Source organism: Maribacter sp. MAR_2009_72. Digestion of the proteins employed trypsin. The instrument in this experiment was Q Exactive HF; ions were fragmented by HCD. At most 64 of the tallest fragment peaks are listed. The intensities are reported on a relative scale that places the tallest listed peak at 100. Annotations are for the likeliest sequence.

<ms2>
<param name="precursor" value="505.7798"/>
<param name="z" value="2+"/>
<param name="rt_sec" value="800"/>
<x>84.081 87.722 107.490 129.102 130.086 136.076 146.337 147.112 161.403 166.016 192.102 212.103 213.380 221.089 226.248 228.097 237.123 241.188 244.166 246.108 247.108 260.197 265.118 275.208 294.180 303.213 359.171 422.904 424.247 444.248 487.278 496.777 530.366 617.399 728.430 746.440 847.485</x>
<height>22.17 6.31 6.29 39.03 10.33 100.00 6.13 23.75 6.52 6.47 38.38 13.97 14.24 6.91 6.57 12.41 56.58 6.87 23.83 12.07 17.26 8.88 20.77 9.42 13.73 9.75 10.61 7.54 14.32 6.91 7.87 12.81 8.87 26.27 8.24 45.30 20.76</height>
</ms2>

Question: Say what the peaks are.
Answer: 147.112 -> y1 | 275.208 -> y2 | 530.366 -> y5 | 617.399 -> y6 | 746.440 -> y7 | 847.485 -> y8 | 424.247 -> y8^2 | 265.118 -> b2 | 129.102 -> y1-18 | 130.086 -> y1-17 | 728.430 -> y7-18 | 247.108 -> b2-18 | 237.123 -> a2 | 496.777 -> precursor-18^2 | 84.081 -> Imm-K-17 | 136.076 -> Imm-Y

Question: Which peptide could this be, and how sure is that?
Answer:
* YTESAALKK: almost certain

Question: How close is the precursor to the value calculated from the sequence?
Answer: Calculated m/z: 505.7795; error: +0.6 ppm.

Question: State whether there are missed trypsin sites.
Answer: Cleavage was missed after K8, for a total of 1.

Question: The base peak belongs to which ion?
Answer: The ion at m/z 136.076 is Imm-Y, corresponding to the immonium ion of tyrosine.

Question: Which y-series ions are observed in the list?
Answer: y1, y2, y5, y6, y7 and y8.